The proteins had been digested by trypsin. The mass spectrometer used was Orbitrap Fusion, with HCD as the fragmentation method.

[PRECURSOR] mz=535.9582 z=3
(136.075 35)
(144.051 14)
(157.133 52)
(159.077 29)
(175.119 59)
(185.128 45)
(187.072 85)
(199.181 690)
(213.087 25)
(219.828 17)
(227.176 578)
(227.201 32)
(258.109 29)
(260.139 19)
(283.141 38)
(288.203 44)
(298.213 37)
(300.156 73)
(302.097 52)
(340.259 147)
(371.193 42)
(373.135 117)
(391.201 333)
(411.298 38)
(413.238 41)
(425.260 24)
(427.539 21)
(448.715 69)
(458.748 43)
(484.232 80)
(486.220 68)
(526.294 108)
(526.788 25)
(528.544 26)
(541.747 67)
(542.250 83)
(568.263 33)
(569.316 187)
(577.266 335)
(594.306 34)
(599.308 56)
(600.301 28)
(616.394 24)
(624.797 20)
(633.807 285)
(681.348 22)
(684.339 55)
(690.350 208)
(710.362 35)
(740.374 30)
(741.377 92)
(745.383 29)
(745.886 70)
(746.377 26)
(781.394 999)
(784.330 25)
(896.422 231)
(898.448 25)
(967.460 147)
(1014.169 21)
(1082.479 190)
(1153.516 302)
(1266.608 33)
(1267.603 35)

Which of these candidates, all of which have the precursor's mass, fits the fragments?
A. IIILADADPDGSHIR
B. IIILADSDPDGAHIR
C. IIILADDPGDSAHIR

Pick A, IIILADADPDGSHIR.

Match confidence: near certain
Peak assignments: y_7 781.394, a_2 199.181, b_2 227.176, y_11++ 577.266, y_7++ 391.201, y_11 1153.516, y_12++ 633.807, y_8 896.422, y_13++ 690.350, y_10 1082.479, y_5 569.316, y_9 967.460, b_3 340.259, ADAD internal 373.135, AD internal 187.072, y_10++ M+1 542.250, y_9++ 484.232, LAD internal 300.156, y_8++ 448.715, y_10++ 541.747, y_1 175.119, y_6 684.339, LA-CO internal 157.133, DAD internal 302.097, LA internal 185.128, y_2 288.203, LADA internal 371.193, ILAD internal 413.238, IILA internal 411.298, ILA internal 298.213, y_12 M+1 1267.603, y_11-H2O++ 568.263, y_12 1266.608, AD-CO internal 159.077, ADA internal 258.109, DP internal 213.087, y_3 425.260, y_13-H2O++ 681.348, y_12-H2O++ 624.797